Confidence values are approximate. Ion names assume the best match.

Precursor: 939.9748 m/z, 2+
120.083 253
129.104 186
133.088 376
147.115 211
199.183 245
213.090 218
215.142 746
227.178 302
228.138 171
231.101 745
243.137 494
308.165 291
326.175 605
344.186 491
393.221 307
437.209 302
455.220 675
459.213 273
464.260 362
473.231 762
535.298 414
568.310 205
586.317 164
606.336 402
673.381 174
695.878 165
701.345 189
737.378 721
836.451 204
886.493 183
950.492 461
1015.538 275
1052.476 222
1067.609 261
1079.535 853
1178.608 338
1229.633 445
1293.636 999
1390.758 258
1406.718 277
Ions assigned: 129.104 -> y1-H2O | 147.115 -> y1 | 213.090 -> internal-TE-H2O | 215.142 -> a2 | 231.101 -> internal-TE | 243.137 -> b2 | 326.175 -> b3-H2O | 344.186 -> b3 | 393.221 -> y3 | 455.220 -> b4-H2O | 459.213 -> internal-TEID | 464.260 -> y4 | 473.231 -> b4 | 535.298 -> y5 | 568.310 -> b5-H2O | 586.317 -> b5 | 606.336 -> y6 | 673.381 -> y7-CH4SO | 701.345 -> b6 | 737.378 -> y7 | 836.451 -> y8 | 886.493 -> y9-CH4SO | 950.492 -> y9 | 1015.538 -> y10-CH4SO | 1079.535 -> y10 | 1178.608 -> y11 | 1229.633 -> y12-CH4SO | 1293.636 -> y12 | 1406.718 -> y13
Interpretation: EITEIDVENVMAAAM[+15.9949]VK
Probability correct: 99%
Calculated mass: 1877.9115 Da
Mass error: +12.6 ppm
Cleavages seen: 14 of 16
Neutral mass: 1877.935 Da
Order not fixed by the main ion series: E1-I2, M15-V16

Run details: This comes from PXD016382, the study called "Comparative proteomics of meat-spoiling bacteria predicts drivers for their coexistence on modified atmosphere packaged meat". Conditions of this sample: material: bacterial cells; medium: meat simulation medium; time: exponential growth phase. Enzyme used for proteolysis: trypsin. Fragmentation: HCD; instrument: Q Exactive HF-X.